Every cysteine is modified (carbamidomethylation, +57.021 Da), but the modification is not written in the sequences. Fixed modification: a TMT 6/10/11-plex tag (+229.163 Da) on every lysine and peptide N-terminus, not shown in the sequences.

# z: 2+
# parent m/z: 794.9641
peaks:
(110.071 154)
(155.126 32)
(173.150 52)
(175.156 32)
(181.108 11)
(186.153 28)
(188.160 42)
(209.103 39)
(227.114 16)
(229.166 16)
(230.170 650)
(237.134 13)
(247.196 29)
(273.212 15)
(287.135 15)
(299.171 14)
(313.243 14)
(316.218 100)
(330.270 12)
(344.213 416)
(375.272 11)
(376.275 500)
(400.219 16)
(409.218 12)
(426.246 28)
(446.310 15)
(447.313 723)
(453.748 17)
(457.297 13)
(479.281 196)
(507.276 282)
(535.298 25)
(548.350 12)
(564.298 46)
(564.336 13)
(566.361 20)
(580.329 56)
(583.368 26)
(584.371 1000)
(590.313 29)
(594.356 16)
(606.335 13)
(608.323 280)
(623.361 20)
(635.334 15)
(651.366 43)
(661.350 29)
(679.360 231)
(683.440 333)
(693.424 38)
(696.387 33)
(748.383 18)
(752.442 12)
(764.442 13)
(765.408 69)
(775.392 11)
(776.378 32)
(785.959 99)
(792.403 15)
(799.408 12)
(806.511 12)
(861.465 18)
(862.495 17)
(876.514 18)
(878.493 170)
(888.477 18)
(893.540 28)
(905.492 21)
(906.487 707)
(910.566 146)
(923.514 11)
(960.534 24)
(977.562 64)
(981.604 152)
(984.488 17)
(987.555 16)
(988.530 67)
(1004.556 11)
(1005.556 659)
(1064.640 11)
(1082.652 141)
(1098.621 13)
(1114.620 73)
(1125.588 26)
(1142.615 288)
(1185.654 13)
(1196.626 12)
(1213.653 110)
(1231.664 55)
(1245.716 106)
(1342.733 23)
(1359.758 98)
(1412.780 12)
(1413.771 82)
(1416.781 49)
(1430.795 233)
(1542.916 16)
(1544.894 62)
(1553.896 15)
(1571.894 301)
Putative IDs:
  NYTANLVHAK (0.99)
Mods: only the fixed ones | Elemental formula: C66[13C]8H119N17[15N]2O19 | Calculated mass: 1587.9139 Da | Intensity explained: 81% | Organism: Staphylococcus aureus | Stretches of unproven order: N5-L6
Assignments: 376.275 = y1 | 447.313 = y2 | 584.371 = y3 | 683.440 = y4 | 910.566 = y6 | 981.604 = y7 | 1082.652 = y8 | 1245.716 = y9 | 623.361 = y9++ | 344.213 = b1 | 507.276 = b2 | 608.323 = b3 | 679.360 = b4 | 906.487 = b6 | 1005.556 = b7 | 1142.615 = b8 | 1213.653 = b9 | 566.361 = y3-H2O | 893.540 = y6-NH3 | 1064.640 = y8-H2O | 590.313 = b3-H2O | 661.350 = b4-H2O | 775.392 = b5-H2O | 776.378 = b5-NH3 | 888.477 = b6-H2O | 988.530 = b7-NH3 | 1125.588 = b8-NH3 | 1196.626 = b9-NH3 | 316.218 = a1 | 479.281 = a2 | 580.329 = a3 | 651.366 = a4 | 878.493 = a6 | 977.562 = a7 | 1114.620 = a8 | 1185.654 = a9 | 785.959 = p-H2O++ | 181.108 = HA-CO internal | 209.103 = HA internal | 237.134 = VH internal | 287.135 = TAN internal | 299.171 = ANL internal | 400.219 = TANL internal | 110.071 = immonium H | 230.170 = cleaved tag

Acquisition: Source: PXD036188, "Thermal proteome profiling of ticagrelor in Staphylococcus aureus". Sample from Staphylococcus aureus. Recorded for this sample: tmt mix: ticagrelor doses and temperatures (2D thermal proteome profiling). Proteins were proteolysed with trypsin. Instrument of acquisition: Q Exactive.